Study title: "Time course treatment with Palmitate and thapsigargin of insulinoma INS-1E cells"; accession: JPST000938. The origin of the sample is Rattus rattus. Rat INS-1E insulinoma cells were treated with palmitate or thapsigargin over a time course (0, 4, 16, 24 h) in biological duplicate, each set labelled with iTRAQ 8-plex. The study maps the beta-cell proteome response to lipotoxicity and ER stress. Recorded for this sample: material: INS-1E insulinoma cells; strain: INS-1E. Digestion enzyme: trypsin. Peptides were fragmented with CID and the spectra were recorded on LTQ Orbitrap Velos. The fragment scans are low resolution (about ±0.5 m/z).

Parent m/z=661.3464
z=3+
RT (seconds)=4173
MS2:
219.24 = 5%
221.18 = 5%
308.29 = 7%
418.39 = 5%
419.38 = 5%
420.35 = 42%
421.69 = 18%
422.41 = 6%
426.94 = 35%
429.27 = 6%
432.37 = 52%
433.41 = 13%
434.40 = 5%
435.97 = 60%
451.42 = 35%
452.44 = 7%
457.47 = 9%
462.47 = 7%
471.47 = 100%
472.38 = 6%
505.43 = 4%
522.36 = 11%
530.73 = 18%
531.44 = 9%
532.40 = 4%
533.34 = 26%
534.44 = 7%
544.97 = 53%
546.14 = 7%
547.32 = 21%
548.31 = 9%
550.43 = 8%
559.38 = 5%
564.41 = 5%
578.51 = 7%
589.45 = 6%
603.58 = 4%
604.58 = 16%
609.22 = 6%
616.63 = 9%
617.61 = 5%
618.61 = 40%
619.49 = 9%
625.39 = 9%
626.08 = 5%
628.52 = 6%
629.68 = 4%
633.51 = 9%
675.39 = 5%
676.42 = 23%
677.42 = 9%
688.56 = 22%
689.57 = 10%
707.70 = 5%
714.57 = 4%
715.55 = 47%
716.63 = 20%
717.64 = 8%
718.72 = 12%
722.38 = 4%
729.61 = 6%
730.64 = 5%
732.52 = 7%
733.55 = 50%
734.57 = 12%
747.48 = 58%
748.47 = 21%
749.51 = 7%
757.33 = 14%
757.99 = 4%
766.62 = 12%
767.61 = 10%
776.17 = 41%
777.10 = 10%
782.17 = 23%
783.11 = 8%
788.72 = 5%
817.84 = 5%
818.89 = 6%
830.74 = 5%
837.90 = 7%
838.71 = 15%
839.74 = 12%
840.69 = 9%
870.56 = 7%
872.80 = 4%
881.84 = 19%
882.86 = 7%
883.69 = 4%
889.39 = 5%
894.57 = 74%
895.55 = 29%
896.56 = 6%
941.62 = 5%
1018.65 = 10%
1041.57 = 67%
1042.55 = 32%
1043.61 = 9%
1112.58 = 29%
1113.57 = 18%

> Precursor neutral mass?
Subtract 1.00728 from the m/z and multiply the result by 3: 1981.017 Da.

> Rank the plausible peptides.
(+304.21)-DLLSHAFFAEDTGVR
Posterior probability: 0.99
Not ruled out: none close

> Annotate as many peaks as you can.
y4 (432.37), y5 (547.32), y6 (676.42), y7 (747.48), y8 (894.57), y9 (1041.57), y10 (1112.58), y11(2+) (625.39), y14(2+) (782.17), b1 (420.35), b2 (533.34), b4 (733.55), b5 (870.56), b5(2+) (435.97), b6 (941.62), b6(2+) (471.47), b7(2+) (544.97), b10(2+) (718.72), b11(2+) (776.17), b3-H2O (628.52), b4-H2O (715.55), a2 (505.43), b8(2+) or a3 (618.61), y4 iso1 (433.41), b2 iso1 (534.44), y5 iso1 (548.31), y6 iso1 (677.42), b4-H2O iso1 (716.63), b4 iso1 (734.57), y7 iso1 (748.47), y8 iso1 (895.55), y9 iso1 (1042.55), y10 iso1 (1113.57)

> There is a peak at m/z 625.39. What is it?
m/z 625.39 is y11(2+): the last 11 residues (HAFFAEDTGVR), charge 2+.

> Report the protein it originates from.
non-specific serine/threonine protein kinase (Wnk2, A0A0G2KAS8, Rattus norvegicus), residues 446 to 460 (not unique: other genes encoding it, 1).